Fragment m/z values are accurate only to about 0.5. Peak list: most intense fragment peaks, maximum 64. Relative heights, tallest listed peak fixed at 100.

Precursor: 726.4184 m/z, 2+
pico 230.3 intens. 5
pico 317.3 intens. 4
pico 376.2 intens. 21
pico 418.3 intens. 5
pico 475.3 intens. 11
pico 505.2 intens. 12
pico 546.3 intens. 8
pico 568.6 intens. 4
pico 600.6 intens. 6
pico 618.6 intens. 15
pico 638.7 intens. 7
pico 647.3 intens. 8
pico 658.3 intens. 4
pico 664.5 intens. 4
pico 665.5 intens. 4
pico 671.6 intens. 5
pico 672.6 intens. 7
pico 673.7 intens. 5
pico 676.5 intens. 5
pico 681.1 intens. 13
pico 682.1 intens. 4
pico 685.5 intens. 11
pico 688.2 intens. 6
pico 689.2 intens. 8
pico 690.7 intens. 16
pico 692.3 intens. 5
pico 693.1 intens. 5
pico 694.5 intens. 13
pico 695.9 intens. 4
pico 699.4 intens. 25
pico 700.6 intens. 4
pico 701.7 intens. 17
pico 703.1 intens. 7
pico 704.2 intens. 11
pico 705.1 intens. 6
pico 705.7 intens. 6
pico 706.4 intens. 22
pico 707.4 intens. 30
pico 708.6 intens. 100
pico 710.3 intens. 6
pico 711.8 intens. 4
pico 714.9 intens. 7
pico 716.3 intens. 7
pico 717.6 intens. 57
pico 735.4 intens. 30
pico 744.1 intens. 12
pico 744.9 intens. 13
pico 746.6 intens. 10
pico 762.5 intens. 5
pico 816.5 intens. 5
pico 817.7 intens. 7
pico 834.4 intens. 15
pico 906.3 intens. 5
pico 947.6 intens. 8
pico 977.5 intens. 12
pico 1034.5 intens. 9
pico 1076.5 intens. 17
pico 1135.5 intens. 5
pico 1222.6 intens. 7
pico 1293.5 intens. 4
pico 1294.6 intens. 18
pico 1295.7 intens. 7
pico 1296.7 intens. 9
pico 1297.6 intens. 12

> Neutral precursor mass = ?
Neutral mass = 2 × (m/z − 1.00728) = 1450.822 Da.

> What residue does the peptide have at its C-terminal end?
Lysine (K).

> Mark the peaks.
b(1) = 317.3; y(1) = 376.2; b(2) = 418.3; y(2) = 475.3; b(3) = 505.2; y(3) = 546.3; y(4)-NH3 = 689.2; y(4) = 706.4; p-H2O++ = 717.6; y(5)-H2O = 816.5; y(5) = 834.4; b(6) = 906.3; y(6) = 947.6; b(7) = 977.5; y(7) = 1034.5; b(8) = 1076.5; y(8) = 1135.5

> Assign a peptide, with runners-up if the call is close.
[+229.1629]-STSIQC[+57.0215]AVK[+229.1629], 99%

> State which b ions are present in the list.
b1, b2, b3, b6, b7 and b8.

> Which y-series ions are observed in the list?
y1, y2, y3, y4, y5, y6, y7 and y8.

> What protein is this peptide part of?
rRNA biogenesis protein RRP5 (RRP5, Q05022), residues 256 to 264.

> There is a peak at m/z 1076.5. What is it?
The ion b(8) gives the peak at m/z 1076.5; it corresponds to the first 8 residues (STSIQCAV), charge 1+.